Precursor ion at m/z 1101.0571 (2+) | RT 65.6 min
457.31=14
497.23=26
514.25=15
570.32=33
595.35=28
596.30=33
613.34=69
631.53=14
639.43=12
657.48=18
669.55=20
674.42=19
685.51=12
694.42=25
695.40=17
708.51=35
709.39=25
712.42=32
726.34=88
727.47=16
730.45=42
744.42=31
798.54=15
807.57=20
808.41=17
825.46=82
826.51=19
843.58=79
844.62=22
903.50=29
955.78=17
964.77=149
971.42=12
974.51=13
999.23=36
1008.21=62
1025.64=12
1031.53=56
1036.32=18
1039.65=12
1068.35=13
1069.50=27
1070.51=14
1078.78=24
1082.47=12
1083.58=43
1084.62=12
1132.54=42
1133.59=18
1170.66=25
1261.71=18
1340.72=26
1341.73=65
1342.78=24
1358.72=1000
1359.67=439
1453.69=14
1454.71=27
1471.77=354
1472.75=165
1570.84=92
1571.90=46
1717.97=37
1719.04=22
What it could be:
- VSSPLFVLPETGANDNLNGEK | almost certain
Theoretical neutral mass: 2200.1012 Da; Error: -0.7 ppm; Explained intensity: 80%; Bonds covered: 11 of 20; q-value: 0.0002; Protein's organism: Clostridioides difficile; Order not shown by the fragments: V1-S2, P4-L5, P9-E10, N14-D15, N16-K21
Annotated peaks:
* 613.34 = b6-18
* 674.42 = y6
* 712.42 = b7-18
* 730.45 = b7
* 825.46 = b8-18
* 826.51 = b8-18 iso1
* 843.58 = b8
* 844.62 = b8 iso1
* 903.50 = y8
* 964.77 = y18^2
* 974.51 = y9
* 999.23 = y19-18^2
* 1008.21 = y19^2
* 1031.53 = y10
* 1132.54 = y11
* 1133.59 = y11 iso1
* 1170.66 = b11
* 1340.72 = y13-18
* 1341.73 = y13-17
* 1342.78 = y13-17 iso1
* 1358.72 = y13
* 1359.67 = y13 iso1
* 1454.71 = y14-17
* 1471.77 = y14
* 1472.75 = y14 iso1
* 1570.84 = y15
* 1571.90 = y15 iso1
* 1717.97 = y16
* 1719.04 = y16 iso1

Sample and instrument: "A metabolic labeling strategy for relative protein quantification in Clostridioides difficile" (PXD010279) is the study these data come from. The sample was sourced from Clostridioides difficile 630. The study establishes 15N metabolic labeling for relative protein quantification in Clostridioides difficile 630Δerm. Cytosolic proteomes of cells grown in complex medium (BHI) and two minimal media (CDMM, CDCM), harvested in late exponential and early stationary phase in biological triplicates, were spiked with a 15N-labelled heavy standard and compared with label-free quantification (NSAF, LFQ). Sample details: strain: 630Δerm; material: cells; extract: cytosolic protein fraction; medium: brain heart infusion (BHI) complex medium; time: late exponential phase; internal standard: 15N-labelled cells grown on 15N-CDCM. The protease here was trypsin. Acquisition details: instrument LTQ Orbitrap Velos, fragmentation CID. Fragment m/z values are accurate only to about 0.5.